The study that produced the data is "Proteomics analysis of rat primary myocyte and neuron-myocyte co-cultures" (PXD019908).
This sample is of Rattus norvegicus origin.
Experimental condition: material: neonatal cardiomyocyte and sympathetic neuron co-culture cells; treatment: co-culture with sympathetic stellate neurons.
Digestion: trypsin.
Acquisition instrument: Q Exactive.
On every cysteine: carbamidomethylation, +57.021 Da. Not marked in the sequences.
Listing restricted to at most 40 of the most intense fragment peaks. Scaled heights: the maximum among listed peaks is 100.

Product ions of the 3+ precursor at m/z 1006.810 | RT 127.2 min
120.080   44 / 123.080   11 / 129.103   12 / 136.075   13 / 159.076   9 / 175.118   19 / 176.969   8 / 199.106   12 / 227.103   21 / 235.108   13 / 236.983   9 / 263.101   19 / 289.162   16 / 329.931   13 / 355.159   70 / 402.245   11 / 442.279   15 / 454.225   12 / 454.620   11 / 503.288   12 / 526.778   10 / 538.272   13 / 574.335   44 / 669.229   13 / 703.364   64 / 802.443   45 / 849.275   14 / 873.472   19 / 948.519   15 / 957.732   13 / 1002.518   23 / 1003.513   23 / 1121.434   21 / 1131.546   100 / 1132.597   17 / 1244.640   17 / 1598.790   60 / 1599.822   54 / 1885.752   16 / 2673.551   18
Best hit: DFEQECGVGVVVTPEQIEEAVEATINR
Confidence in the match: highly likely
Formula: C128H204N34O48S
Calculated mass: 3017.4288 Da
Cleavages seen: 13 of 26
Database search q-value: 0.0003
Protein's organism: Rattus norvegicus
Residues the ladder does not order: D1-F2, E3-T13, P14-Q16
Interpreted peaks: {"175.118": "y1+", "289.162": "y2+", "402.245": "y3+", "503.288": "y4+", "574.335": "y5+", "703.364": "y6+", "802.443": "y7+", "873.472": "y8+", "1002.518": "y9+", "1131.546": "y10+", "1244.640": "y11+", "1598.790": "y14+", "263.101": "b2+", "849.275": "b7-NH3+", "235.108": "a2+", "199.106": "internal TP", "227.103": "internal PE", "355.159": "internal PEQ", "120.080": "immonium F", "1003.513": "y9+ M+1"}